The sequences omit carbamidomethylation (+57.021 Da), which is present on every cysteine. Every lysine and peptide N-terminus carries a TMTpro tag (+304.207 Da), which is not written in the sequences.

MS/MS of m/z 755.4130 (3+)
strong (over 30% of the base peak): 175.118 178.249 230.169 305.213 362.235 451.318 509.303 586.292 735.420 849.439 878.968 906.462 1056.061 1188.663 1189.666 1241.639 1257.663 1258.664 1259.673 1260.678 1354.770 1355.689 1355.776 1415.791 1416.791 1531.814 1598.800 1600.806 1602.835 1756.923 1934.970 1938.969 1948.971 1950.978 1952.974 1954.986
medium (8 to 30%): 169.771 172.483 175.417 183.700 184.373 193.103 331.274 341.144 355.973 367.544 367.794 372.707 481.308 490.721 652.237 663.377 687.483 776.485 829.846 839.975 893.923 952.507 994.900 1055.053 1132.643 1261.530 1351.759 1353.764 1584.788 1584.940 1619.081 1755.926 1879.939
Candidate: GFPGADGVAGP[+15.9949]KGPAGER
Assignment confidence: tentative, 40%
Neutral mass: 2263.217 Da
Matched peaks: 175.118 (y1) | 305.213 (tag ion) | 362.235 (b1) | 481.308 (a2) | 509.303 (b2) | 586.292 (y6) | 663.377 (b4) | 839.975 (b12++) | 849.439 (b6) | 906.462 (b7) | 1188.663 (y9) | 1415.791 (y12) | 1755.926 (y16) | 1756.923 (y16 13C)

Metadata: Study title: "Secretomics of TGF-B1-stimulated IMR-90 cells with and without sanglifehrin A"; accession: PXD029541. Organism: Homo sapiens. The sample: strain: IMR-90; material: lung fibroblast culture supernatant (secretome); method: TMT multiplexed, Orbitrap Fusion Lumos; extract: tryptic peptides. The protease used was trypsin.